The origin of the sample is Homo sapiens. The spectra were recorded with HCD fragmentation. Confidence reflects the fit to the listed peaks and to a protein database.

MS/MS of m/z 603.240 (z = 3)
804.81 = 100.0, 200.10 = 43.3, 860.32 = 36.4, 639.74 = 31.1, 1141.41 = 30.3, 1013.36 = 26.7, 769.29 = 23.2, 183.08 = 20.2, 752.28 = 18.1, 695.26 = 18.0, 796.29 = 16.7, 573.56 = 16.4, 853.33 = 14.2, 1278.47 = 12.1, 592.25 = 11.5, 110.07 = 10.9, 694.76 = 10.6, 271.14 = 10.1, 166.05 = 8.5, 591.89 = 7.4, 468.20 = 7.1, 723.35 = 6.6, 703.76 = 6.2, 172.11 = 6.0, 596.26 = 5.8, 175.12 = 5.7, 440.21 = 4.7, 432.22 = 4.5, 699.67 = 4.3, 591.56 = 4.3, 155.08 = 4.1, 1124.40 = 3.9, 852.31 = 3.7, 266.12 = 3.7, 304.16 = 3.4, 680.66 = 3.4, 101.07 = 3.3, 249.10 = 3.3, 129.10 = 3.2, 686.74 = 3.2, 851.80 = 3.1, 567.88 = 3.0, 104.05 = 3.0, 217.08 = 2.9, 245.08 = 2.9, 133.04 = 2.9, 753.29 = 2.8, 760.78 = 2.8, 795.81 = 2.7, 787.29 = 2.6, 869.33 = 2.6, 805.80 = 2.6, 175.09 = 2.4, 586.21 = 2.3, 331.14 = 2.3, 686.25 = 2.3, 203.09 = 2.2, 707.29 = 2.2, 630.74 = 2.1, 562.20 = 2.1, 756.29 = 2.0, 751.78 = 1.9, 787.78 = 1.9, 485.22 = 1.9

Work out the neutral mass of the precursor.
1806.698 Da; that is (m/z − 1.00728) times 3.

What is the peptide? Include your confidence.
AQAMQHQC(+57.02)TC(+57.02)C(+57.02)QER
How sure: high

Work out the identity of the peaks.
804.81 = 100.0 y12²⁺, 200.10 = 43.3 b2, 860.32 = 36.4 y13-NH3²⁺, 639.74 = 31.1 y9²⁺, 1141.41 = 30.3 y8, 1013.36 = 26.7 y7, 769.29 = 23.2 y11²⁺, 183.08 = 20.2 b2-NH3, 752.28 = 18.1 y5, 695.26 = 18.0 y10-NH3²⁺, 796.29 = 16.7 y12-NH3²⁺, 573.56 = 16.4 n/a, 853.33 = 14.2 y6, 1278.47 = 12.1 y9, 592.25 = 11.5 y4, 110.07 = 10.9 imm H, 694.76 = 10.6 y10-H2O²⁺, 271.14 = 10.1 b3, 166.05 = 8.5 n/a, 591.89 = 7.4 n/a, 468.20 = 7.1 internal AMQH, 723.35 = 6.6 n/a, 703.76 = 6.2 y10²⁺, 172.11 = 6.0 a2, 596.26 = 5.8 n/a, 175.12 = 5.7 y1, 440.21 = 4.7 n/a, 432.22 = 4.5 y3, 699.67 = 4.3 n/a, 591.56 = 4.3 n/a, 155.08 = 4.1 n/a, 1124.40 = 3.9 n/a, 852.31 = 3.7 n/a, 266.12 = 3.7 internal QH, 304.16 = 3.4 y2, 680.66 = 3.4 n/a, 101.07 = 3.3 imm Q, 249.10 = 3.3 n/a, 129.10 = 3.2 n/a, 686.74 = 3.2 n/a, 851.80 = 3.1 n/a, 567.88 = 3.0 n/a, 104.05 = 3.0 imm M, 217.08 = 2.9 n/a, 245.08 = 2.9 n/a, 133.04 = 2.9 imm C(cam), 753.29 = 2.8 n/a, 760.78 = 2.8 y11-NH3²⁺, 795.81 = 2.7 y12-H2O²⁺, 787.29 = 2.6 n/a, 869.33 = 2.6 n/a, 805.80 = 2.6 n/a, 175.09 = 2.4 internal AM-CO, 586.21 = 2.3 n/a, 331.14 = 2.3 internal QAM, 686.25 = 2.3 n/a, 203.09 = 2.2 internal AM, 707.29 = 2.2 n/a, 630.74 = 2.1 y9-H2O²⁺, 562.20 = 2.1 y8-H2O²⁺, 756.29 = 2.0 n/a, 751.78 = 1.9 n/a, 787.78 = 1.9 n/a, 485.22 = 1.9 n/a

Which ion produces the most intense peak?
Ion: y12²⁺. m/z: 804.81. Corresponds to the last 12 residues (AMQHQCTCCQER), charge 2+.

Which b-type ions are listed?
b2 and b3.